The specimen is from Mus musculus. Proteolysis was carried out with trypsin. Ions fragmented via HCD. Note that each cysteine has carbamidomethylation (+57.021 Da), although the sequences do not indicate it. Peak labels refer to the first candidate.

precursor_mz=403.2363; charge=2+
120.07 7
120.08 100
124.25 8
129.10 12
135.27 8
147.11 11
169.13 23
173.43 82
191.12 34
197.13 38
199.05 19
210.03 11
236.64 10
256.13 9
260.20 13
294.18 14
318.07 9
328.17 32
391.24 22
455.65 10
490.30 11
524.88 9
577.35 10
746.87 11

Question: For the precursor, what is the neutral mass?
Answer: 804.458 Da, from (m/z − 1.00728) × 2.

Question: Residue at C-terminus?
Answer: Lysine (K)

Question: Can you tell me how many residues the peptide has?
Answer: Residues: 7.

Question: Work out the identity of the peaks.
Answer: Imm-F at 120.08, internal PV at 197.13, a(2) at 191.12, internal PVM at 328.17, internal PV-CO at 169.13, y(3) at 391.24, y(5)^2 at 294.18, y(2) at 260.20, y(1)-H2O at 129.10, y(4) at 490.30, y(1) at 147.11

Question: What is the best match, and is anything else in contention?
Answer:
  FAPVMIK: almost certain